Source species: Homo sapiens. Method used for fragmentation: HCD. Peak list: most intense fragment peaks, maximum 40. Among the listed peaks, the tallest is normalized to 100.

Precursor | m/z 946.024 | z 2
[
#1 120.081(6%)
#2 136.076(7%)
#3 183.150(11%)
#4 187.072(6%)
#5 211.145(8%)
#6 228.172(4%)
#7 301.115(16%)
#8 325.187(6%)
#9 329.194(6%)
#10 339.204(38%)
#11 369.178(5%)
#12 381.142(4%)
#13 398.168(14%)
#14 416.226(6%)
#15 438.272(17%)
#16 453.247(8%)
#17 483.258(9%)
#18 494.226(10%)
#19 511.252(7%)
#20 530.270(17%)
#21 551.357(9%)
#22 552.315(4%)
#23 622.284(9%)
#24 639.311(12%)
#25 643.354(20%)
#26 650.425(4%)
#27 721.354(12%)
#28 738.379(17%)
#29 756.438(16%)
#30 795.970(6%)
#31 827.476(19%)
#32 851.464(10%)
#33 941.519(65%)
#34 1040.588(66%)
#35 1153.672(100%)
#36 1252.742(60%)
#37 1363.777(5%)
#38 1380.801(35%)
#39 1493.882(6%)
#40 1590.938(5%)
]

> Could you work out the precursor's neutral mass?
Subtract 1.00728 from the m/z and multiply the result by 2: 1890.033 Da.

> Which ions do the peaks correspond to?
1153.672 is y11; 1040.588 is y10; 941.519 is y9; 1252.742 is y12; 339.204 is internal-PLQ; 1380.801 is y13; 643.354 is y6; 827.476 is y8; 738.379 is b7; 530.270 is y5; 438.272 is internal-PLQV; 756.438 is y7; 301.115 is b3; 398.168 is b4; 639.311 is b6; 721.354 is b7-NH3; 183.150 is internal-PL-CO; 494.226 is b5-NH3; 851.464 is b8; 551.357 is internal-PLQVL; 483.258 is a5; 622.284 is b6-NH3; 453.247 is internal-NPLQ; 211.145 is internal-PL; 511.252 is b5; 416.226 is y4; 187.072 is b2; 1493.882 is y14; 329.194 is y3; 325.187 is internal-NPL; 795.970 is y15²⁺; 1590.938 is y15; 1363.777 is y13-NH3; 650.425 is internal-PLQVLV; 381.142 is b4-NH3

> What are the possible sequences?
GENPLQVLVNAIINSGPR
Probability: 0.99
Other candidates: none

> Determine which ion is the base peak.
m/z 1153.672 corresponds to y11, i.e. the last 11 residues (LVNAIINSGPR), charge 1+.